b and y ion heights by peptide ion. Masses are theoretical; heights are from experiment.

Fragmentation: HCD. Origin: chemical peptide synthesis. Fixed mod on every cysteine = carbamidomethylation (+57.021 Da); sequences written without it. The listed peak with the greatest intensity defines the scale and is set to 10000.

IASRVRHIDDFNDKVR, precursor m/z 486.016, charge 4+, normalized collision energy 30
175.12 : 942 y1
185.13 : 287 b2
201.64 : 495 y3^2+
259.16 : 670 y4^2+
274.19 : 2549 y2
316.18 : 605 y5^2+
342.22 : 497 b6^2+
350.21 : 190 b9^3+
388.55 : 1366 b10^3+
389.71 : 2988 y6^2+
402.28 : 1643 y3
410.75 : 229 b7^2+
420.21 : 166 y10^3+
437.57 : 53 b11^3+
447.23 : 391 y7^2+
467.29 : 244 b8^2+
472.24 : 43 y11^3+
475.58 : 262 b12^3+
504.74 : 126 y8^2+
505.27 : 107 y12^3+
513.93 : 117 b13^3+
517.31 : 2490 y4
524.80 : 1495 b9^2+
557.30 : 34 y13^3+
561.28 : 156 y9^2+
582.32 : 10000 b10^2+
589.65 : 141 b15^3+
609.99 : 463 y15^3+
629.81 : 266 y10^2+
631.35 : 870 y5
655.85 : 1681 b11^2+
683.43 : 88 b6
712.87 : 784 b12^2+
770.39 : 865 b13^2+
778.42 : 57 y6
834.43 : 56 b14^2+
893.45 : 61 y7
1008.47 : 71 y8
1121.56 : 22 y9

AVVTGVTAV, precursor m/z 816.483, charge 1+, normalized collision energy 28
118.09 : 42 y1
171.11 : 1062 b2
189.12 : 223 y2
270.18 : 1632 b3
290.17 : 1489 y3
371.23 : 1879 b4
389.24 : 304 y4
428.25 : 10000 b5
446.26 : 370 y5
527.32 : 5259 b6
547.31 : 1656 y6
628.37 : 2991 b7
646.38 : 579 y7
699.40 : 1554 b8

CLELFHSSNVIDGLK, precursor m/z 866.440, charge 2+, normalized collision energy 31
147.11 : 3003 y1
260.20 : 290 y2
274.12 : 4460 b2
317.22 : 4839 y3
403.16 : 10000 b3
432.25 : 2559 y4
516.25 : 2952 b4
535.29 : 1371 y10^2+
544.75 : 357 b9^2+
545.33 : 1037 y5
594.28 : 1114 b10^2+
608.82 : 344 y11^2+
663.32 : 753 b5
665.36 : 977 y12^2+
729.88 : 1581 y13^2+
758.44 : 269 y7
786.43 : 841 y14^2+
800.38 : 1569 b6
845.47 : 1593 y8
887.41 : 1101 b7
932.50 : 6211 y9
1069.56 : 7178 y10
1088.48 : 1221 b9
1187.55 : 2090 b10
1216.63 : 4209 y11
1300.64 : 671 b11
1329.72 : 1157 y12
1415.66 : 1052 b12
1458.76 : 889 y13
1472.68 : 734 b13
1585.77 : 336 b14

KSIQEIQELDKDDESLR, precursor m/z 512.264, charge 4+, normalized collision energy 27
175.12 : 613 y1
216.13 : 134 b2
229.14 : 254 b4^2+
288.20 : 392 y2
293.66 : 709 b5^2+
329.22 : 611 b3
350.21 : 368 b6^2+
364.18 : 106 y9^3+
375.24 : 1300 y3
414.23 : 303 b7^2+
431.72 : 1245 y7^2+
449.88 : 616 y11^3+
457.28 : 1241 b4
478.76 : 217 b8^2+
487.58 : 376 y12^3+
489.23 : 2534 y8^2+
504.28 : 947 y4
545.77 : 5093 y9^2+
586.32 : 10000 b5
610.29 : 9966 y10^2+
619.30 : 658 y5
674.32 : 8076 y11^2+
699.40 : 3137 b6
730.86 : 528 y12^2+
734.33 : 1372 y6
771.89 : 228 b13^2+
795.39 : 357 y13^2+
862.43 : 443 y7
956.50 : 257 b8
977.45 : 581 y8
1090.54 : 249 y9

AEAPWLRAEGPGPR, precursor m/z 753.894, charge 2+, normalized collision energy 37
175.12 : 1123 y1
201.09 : 5259 b2
272.12 : 1054 b3
272.17 : 712 y2
329.19 : 185 y3
369.18 : 439 b4
420.23 : 158 y8^2+
426.25 : 844 y4
476.77 : 222 y9^2+
483.27 : 5225 y5
555.26 : 197 b5
569.81 : 191 y10^2+
612.31 : 630 y6
618.34 : 1857 y11^2+
653.85 : 10000 y12^2+
668.34 : 154 b6
683.35 : 2289 y7
718.38 : 186 y13^2+
824.44 : 1069 b7
839.45 : 212 y8
895.48 : 217 b8
1024.52 : 1692 b9
1081.54 : 764 b10
1138.61 : 113 y10
1235.62 : 818 b12
1332.67 : 270 b13

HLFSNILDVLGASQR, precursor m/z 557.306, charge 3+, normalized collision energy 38
175.12 : 1066 y1
251.15 : 1736 b2
390.21 : 894 y3
398.22 : 760 b3
461.25 : 1033 y4
485.25 : 409 b4
518.27 : 10000 y5
599.29 : 3389 b5
631.35 : 4197 y6
684.37 : 775 b13^2+
712.38 : 4258 b6
730.42 : 1216 y7
845.45 : 3008 y8
940.49 : 3516 b8
1039.56 : 722 b9

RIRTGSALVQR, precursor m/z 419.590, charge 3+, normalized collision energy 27
175.12 : 10000 y1
213.65 : 894 b3^2+
258.17 : 1046 y4^2+
303.18 : 2015 y2
371.72 : 1531 b7^2+
402.25 : 6899 y3
428.26 : 6406 b8^2+
477.80 : 8105 b9^2+
494.29 : 1193 y9^2+
515.33 : 4497 y4
541.83 : 8320 b10^2+
550.83 : 4771 y10^2+
586.37 : 2328 y5
673.40 : 1370 y6
730.42 : 930 y7
831.47 : 1122 y8

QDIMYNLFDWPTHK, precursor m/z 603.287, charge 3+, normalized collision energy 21
147.11 : 1029 y1
244.09 : 1017 b2
334.68 : 891 y5^2+
357.18 : 1156 b3
392.19 : 488 y6^2+
465.73 : 1857 y7^2+
482.27 : 1960 y4
522.27 : 1897 y8^2+
579.29 : 3696 y9^2+
651.28 : 404 b5
660.82 : 10000 y10^2+
668.35 : 1775 y5
726.34 : 8477 y11^2+
765.32 : 1195 b6
782.88 : 2380 y12^2+
783.38 : 4160 y6
840.40 : 969 y13^2+
878.41 : 1027 b7
930.45 : 2573 y7
1043.53 : 321 y8

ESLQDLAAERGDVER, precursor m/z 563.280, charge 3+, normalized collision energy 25
175.12 : 86 y1
217.08 : 414 b2
366.19 : 387 y6^2+
403.23 : 300 y3
430.71 : 460 y7^2+
466.23 : 2593 y8^2+
501.75 : 4062 y9^2+
557.28 : 524 b10^2+
558.29 : 3169 y10^2+
615.81 : 10000 y11^2+
679.84 : 6323 y12^2+
736.38 : 2098 y13^2+
779.89 : 792 y14^2+

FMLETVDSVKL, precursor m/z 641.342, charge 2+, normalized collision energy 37
132.10 : 840 y1
260.20 : 8877 y2
279.12 : 10000 b2
359.27 : 1212 y3
392.20 : 1079 b3
446.30 : 2527 y4
521.24 : 297 b4
561.32 : 3657 y5
660.39 : 1262 y6
761.44 : 4695 y7
890.48 : 4778 y8
1003.57 : 6143 y9
1134.61 : 817 y10

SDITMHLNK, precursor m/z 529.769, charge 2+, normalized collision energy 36
147.11 : 4163 y1
203.07 : 3813 b2
261.16 : 3342 y2
316.15 : 467 b3
372.20 : 1145 y6^2+
374.24 : 4053 y3
417.20 : 1404 b4
428.74 : 687 y7^2+
486.25 : 301 y8^2+
511.30 : 5884 y4
642.34 : 3872 y5
685.30 : 812 b6
743.39 : 10000 y6
798.38 : 262 b7
856.47 : 2600 y7
971.50 : 866 y8

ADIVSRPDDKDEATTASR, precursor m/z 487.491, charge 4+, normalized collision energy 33
175.12 : 4321 y1
187.07 : 5879 b2
262.15 : 1547 y2
300.16 : 1581 b3
333.19 : 3481 y3
434.24 : 6504 y4
486.26 : 781 b5
487.90 : 6025 y13^3+
489.75 : 1968 y9^2+
516.91 : 5518 y14^3+
535.28 : 9971 y5
547.26 : 4226 y10^2+
549.94 : 10000 y15^3+
587.63 : 7021 y16^3+
606.32 : 8071 y6
625.97 : 3115 y17^3+
653.30 : 2864 y12^2+
671.32 : 988 b12^2+
731.35 : 1426 y13^2+
735.36 : 5293 y7
757.36 : 839 b14^2+
774.87 : 5776 y14^2+
824.40 : 5933 y15^2+
850.39 : 4290 y8
1093.51 : 671 y10

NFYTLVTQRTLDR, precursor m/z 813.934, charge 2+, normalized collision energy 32
175.12 : 10000 y1
262.12 : 3755 b2
290.15 : 533 y2
394.72 : 148 y6^2+
403.23 : 410 y3
425.18 : 2421 b3
445.25 : 285 y7^2+
494.78 : 312 y8^2+
504.28 : 1047 y4
526.23 : 1472 b4
551.32 : 609 y9^2+
601.85 : 420 y10^2+
639.31 : 423 b5
660.38 : 145 y5
683.38 : 1300 y11^2+
738.38 : 387 b6
756.91 : 710 y12^2+
889.48 : 402 y7
988.55 : 295 y8
1101.64 : 145 y9
1123.59 : 404 b9
1202.69 : 285 y10
1224.64 : 177 b10
1337.72 : 264 b11
1365.75 : 248 y11
1452.75 : 5952 b12

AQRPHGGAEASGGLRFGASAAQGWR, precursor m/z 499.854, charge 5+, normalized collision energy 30
175.12 : 2153 y1
200.10 : 885 b2
273.64 : 569 y4^2+
295.66 : 305 b5^2+
352.68 : 991 b7^2+
356.20 : 562 b3
361.20 : 1188 y2
388.20 : 1394 y7^2+
388.20 : 1394 b8^2+
418.22 : 10000 y3
452.72 : 5103 b9^2+
482.58 : 515 b15^3+
488.24 : 4946 b10^2+
525.76 : 720 y10^2+
531.76 : 1715 b11^2+
546.28 : 7212 y4
550.61 : 1528 b17^3+
560.27 : 926 b12^2+
574.29 : 2756 y17^3+
574.29 : 2756 b18^3+
590.32 : 994 b5
597.97 : 2874 y18^3+
603.30 : 6177 b19^3+
617.32 : 2472 y5
626.98 : 798 b20^3+
647.34 : 463 b6
681.67 : 852 y21^3+
688.35 : 503 y6
860.93 : 1254 y17^2+
860.93 : 1254 b18^2+
896.45 : 687 y18^2+
904.44 : 3149 b9
904.45 : 3149 b19^2+
939.97 : 1162 b20^2+
975.48 : 450 b10
975.49 : 450 b21^2+